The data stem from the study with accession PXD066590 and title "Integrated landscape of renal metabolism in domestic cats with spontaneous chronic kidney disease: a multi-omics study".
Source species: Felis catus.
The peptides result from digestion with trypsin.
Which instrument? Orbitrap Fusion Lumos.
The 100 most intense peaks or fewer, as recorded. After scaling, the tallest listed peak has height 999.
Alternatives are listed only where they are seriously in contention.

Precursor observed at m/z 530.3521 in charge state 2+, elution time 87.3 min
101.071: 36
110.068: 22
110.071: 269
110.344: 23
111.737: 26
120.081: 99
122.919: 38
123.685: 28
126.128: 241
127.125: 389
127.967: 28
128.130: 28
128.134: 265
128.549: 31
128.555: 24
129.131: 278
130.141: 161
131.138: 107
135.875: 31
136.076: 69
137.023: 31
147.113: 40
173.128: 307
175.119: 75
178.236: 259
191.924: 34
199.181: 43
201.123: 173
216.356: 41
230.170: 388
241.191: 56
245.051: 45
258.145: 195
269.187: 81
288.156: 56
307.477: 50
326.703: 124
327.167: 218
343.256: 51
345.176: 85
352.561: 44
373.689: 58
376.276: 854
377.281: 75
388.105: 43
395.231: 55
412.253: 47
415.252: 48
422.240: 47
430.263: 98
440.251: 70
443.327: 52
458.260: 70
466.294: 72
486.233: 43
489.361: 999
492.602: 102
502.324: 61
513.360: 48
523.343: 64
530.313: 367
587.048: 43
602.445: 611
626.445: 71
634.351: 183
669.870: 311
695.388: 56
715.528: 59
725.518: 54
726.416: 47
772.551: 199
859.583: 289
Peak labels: 376.28: y1 +K(tmt), 489.36: y2 +L, 602.45: y3 +I, 715.53: y4 +L, 772.55: y5 +G, 859.58: y6 +S, 201.12: b2 +SL, 288.16: b3 +S, 345.18: b4 +G, 458.26: b5 +L, 327.17: b4-H2O, 440.25: b5-H2O, 173.13: a2, 258.15: internal LSG, 230.17: cleaved tag, 126.13: tag reporter, 127.13: tag reporter, 128.13: tag reporter, 128.13: tag reporter, 129.13: tag reporter, 130.14: tag reporter, 131.14: tag reporter, 377.28: y1 isotope
Match: SLSGLILK(tmt) - 99%
Matched intensity: 63% | Cleavages seen: 6 of 7 | Measured neutral mass: 1058.690 Da